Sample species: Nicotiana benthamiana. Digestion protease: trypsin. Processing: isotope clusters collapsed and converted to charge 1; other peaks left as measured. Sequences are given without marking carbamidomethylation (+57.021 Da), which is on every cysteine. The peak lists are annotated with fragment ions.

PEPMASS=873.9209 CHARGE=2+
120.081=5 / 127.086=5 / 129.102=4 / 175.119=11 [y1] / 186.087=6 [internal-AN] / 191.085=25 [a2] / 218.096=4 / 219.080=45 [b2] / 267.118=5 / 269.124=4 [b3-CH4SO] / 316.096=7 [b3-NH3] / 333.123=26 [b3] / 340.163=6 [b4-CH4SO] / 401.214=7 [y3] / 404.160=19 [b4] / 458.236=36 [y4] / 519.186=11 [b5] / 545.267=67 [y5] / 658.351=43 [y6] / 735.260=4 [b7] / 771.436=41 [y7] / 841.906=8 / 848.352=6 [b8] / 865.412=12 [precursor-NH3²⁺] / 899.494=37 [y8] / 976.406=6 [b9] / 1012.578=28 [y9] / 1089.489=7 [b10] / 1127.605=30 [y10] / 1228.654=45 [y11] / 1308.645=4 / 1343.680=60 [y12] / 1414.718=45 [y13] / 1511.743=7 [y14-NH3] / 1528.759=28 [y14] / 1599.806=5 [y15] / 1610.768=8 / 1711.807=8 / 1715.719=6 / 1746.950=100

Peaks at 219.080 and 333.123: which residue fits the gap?
Subtraction gives 114.043, which matches the residue mass of asparagine (N) (114.043).

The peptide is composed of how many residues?
A total of 16 residues.

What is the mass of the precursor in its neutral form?
The m/z less the proton mass (1.00728), all multiplied by 2, is 1745.827 Da.

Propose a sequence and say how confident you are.
M(+15.99)ANADTDLQLLSGPER
How sure: 0.99

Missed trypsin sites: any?
No, none.

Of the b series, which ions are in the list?
b2, b3, b4, b5, b7, b8, b9 and b10.

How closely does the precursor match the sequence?
By calculation the m/z is 873.9200, which means an error of +1.0 ppm.

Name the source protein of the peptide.
Peptidyl-prolyl cis-trans isomerase CYP57 isoform X1 (LOC104218832, A0A1U7VI06, Nicotiana sylvestris), residues 372 to 387; the same sequence is also encoded elsewhere (other genes: 3).